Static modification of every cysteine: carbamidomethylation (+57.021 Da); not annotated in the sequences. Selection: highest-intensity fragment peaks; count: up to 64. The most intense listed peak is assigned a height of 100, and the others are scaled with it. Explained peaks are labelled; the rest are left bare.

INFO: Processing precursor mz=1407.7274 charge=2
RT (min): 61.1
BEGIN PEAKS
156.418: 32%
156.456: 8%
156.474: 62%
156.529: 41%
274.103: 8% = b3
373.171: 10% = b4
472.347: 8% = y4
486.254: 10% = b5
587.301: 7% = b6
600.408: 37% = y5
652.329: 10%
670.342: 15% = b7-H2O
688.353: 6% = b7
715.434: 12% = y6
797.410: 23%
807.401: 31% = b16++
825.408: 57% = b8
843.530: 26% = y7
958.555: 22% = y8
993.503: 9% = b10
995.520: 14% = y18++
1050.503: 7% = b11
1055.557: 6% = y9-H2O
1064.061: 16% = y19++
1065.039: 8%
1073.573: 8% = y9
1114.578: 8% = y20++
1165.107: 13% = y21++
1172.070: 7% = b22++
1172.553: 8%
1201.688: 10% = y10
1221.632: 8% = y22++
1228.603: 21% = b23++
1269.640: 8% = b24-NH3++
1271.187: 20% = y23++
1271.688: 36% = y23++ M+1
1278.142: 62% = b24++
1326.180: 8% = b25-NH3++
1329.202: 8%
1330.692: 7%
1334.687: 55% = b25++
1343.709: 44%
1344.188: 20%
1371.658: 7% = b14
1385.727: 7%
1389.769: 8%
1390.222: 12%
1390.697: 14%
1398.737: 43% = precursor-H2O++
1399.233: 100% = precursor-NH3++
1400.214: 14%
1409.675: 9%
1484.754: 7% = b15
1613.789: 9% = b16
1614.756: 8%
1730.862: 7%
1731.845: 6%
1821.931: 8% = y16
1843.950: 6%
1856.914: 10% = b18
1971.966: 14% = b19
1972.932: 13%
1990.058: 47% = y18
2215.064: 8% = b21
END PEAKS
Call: SADVLTTHPAGSYALEKDDKDQLVLK
Confidence in the match: 99%
Precursor mass error: -1.6 ppm
Matched intensity: 69%
Cleavages seen: 20 of 25
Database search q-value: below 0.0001
Measured neutral mass: 2813.440 Da
Order not shown by the fragments: S1-D3, P9-A10, S12-A14

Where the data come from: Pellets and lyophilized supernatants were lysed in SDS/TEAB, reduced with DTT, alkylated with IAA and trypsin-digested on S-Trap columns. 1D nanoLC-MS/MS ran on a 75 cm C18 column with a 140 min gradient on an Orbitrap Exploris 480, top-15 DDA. The protease used was trypsin. Peptides were fragmented with HCD and the spectra were recorded on Orbitrap Exploris 480.